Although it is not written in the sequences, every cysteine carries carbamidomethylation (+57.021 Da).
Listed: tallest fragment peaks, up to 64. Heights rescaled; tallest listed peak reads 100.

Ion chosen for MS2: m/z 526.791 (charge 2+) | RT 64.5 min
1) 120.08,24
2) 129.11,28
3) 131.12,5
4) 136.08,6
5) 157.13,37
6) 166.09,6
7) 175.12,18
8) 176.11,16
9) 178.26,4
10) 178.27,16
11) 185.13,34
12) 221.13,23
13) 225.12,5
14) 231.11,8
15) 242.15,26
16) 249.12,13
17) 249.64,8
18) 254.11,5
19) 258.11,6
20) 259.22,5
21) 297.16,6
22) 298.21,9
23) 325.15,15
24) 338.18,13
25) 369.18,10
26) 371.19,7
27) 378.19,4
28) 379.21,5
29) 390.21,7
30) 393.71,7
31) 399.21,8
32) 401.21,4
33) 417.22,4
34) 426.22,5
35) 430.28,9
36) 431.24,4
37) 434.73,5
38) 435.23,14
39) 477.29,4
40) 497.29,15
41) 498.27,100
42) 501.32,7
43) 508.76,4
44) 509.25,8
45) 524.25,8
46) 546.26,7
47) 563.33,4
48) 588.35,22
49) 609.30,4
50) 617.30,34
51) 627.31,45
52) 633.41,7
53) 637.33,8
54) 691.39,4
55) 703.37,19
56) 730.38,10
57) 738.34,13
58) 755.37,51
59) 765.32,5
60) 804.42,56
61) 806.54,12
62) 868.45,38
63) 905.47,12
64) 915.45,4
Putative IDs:
  ALLQEPPER [99%]
PTMs: none
Formula: C46H77N13O15
Calculated monoisotopic mass: 1051.5662 Da
Matched intensity: 45%
Cleavages seen: 6 of 8
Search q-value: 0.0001
Organism: Rhizobium etli
Observed mass: 1051.567 Da
Ions assigned: 498.27 [y4]; 755.37 [y6]; 627.31 [y5]; 868.45 [y7]; 157.13 [a2]; 185.13 [b2]; 242.15 [internal-LQ]; 175.12 [y1]; 738.34 [y6-NH3]; 369.18 [y6-H2O++]; 298.21 [b3]; 249.64 [y4++]; 371.19 [internal-LQE]; 258.11 [internal-QE]; 434.73 [y7++]; 426.22 [y7-NH3++]; 401.21 [y3]; 378.19 [y6++]; 609.30 [y5-H2O]

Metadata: The sample was taken from Rhizobium etli CFN 42. Comparative proteomics of Rhizobium etli CFN42 grown free-living for 6 h in ammonium-succinate minimal medium versus bacteroids isolated from Phaseolus vulgaris nodules at 18 days post-inoculation. Protein profiles were used to identify condition-specific isoenzymes and to infer transcriptional regulatory networks for each state. Sample conditions: strain: CFN42; material: free-living cells; setting: free-living culture; time: 6 h growth; medium: minimal medium with ammonium chloride and succinate. Enzymatic digestion was performed using trypsin. Instrument: LTQ, HCD.